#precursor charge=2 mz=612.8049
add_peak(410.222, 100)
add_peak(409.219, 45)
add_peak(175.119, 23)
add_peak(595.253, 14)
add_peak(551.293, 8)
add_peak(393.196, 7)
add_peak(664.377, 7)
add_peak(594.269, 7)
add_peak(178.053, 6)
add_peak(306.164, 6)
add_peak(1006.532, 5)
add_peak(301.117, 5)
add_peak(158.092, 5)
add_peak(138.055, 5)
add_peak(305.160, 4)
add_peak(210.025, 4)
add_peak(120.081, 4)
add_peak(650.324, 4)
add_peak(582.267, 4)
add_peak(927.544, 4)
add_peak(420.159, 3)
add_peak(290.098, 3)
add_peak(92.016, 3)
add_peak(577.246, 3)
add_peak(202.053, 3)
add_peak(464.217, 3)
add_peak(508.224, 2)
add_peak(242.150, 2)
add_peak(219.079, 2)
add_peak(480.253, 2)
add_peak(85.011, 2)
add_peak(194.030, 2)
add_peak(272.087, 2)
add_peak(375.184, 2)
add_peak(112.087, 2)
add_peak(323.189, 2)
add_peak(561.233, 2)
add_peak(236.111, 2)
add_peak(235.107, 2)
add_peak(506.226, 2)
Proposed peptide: AM[Oxidation]DNLIAAAYR (99%)
Modified residues: oxidation on M2 | Intensity explained: 33% | Bond coverage: 6 of 10 | Protein match: Photosystem I-associated linker protein CpcL (cpcL, P74625) | Protein positions: 41-51 | Specificity: one end was not made by the enzyme | Order taken from the database: A1-M2, D3-L5, A9-Y10
What each peak is:
112.09	imm. R-NH3
158.09	y1-NH3
175.12	y1
219.08	b2
409.22	y3
480.25	y4
551.29	y5
561.23	b5
664.38	y6
1006.53	y9

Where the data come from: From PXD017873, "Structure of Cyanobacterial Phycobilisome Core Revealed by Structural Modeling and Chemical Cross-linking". Species: Synechocystis sp. PCC 6803 substr. GT-S. Conditions of this sample: treatment: BS3 chemical cross-linking. The sample was digested using trypsin. Instrument | Q Exactive HF.